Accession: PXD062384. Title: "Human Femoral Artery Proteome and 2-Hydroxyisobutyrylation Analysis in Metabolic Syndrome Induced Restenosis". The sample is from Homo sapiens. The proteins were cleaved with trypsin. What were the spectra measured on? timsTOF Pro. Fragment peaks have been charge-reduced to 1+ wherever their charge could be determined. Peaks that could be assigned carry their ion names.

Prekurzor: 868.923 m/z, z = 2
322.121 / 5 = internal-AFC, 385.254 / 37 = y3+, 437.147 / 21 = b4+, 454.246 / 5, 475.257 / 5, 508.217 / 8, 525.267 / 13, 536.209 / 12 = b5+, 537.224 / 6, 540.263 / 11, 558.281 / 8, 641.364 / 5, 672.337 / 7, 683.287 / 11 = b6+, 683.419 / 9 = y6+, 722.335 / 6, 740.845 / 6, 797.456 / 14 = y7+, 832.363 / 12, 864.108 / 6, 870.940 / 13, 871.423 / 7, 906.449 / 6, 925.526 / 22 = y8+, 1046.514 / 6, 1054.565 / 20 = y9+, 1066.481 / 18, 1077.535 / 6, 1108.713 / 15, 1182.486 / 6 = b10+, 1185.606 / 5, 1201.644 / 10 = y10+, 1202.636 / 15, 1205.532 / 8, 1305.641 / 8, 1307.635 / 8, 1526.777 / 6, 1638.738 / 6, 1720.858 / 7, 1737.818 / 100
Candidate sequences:
#1 DAFCVFEQNQGLPLR (99%)
Molecular formula: C77H117N21O23S
Calculated monoisotopic mass: 1735.8352 Da
Share of listed intensity explained: 34%
Backbone bonds with an ion: 8 of 14
Protein: Amine oxidase [copper-containing] 3 (AOC3, Q16853)
Taxon: Homo sapiens
Measured neutral mass: 1735.831 Da
Residues the ladder does not order: D1-C4, G11-L12, P13-R15